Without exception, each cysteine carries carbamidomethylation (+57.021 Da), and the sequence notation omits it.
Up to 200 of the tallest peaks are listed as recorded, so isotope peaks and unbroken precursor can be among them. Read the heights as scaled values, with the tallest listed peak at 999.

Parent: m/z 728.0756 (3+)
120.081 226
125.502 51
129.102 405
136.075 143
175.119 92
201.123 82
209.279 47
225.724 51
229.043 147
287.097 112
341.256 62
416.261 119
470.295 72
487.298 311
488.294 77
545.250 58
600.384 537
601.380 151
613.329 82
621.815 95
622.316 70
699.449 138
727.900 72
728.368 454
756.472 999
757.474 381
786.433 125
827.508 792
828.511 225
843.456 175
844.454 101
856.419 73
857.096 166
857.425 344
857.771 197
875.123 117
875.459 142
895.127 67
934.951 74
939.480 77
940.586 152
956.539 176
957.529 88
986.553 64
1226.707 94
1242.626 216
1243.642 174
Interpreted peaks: y1+ (175.119), internal GND (287.097), b3+ (341.256), y3+ (416.261), b4+ (470.295), y4+ (487.298), y5+ (600.384), b12++ (621.815), b12++ iso1 (622.316), y6+ (699.449), y7+ (756.472), y7+ iso1 (757.474), b7+ (786.433), y8+ (827.508), y8+ iso1 (828.511), b8+ (843.456), b8+ iso1 (844.454), y9+ (940.586), b9+ (956.539), b12+ (1242.626)
Candidates:
1. KVIESTQGLGNDLAGVLALQR | 99%
Mods: none
Explained intensity: 57%
Bond coverage: 13 of 20
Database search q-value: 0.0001
Taxon: Homo sapiens
Precursor neutral mass: 2181.205 Da
Residues the ladder does not order: K1-I3, S5-Q7, G10-D12, L19-Q20

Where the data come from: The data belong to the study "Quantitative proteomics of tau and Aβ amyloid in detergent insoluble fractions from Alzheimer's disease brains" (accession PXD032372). The biological material was derived from Homo sapiens. The sample: material: frontal cortex; clinical group: Alzheimer's disease. Peptides were produced with Lys-N as the protease. Acquired on Orbitrap Eclipse with HCD.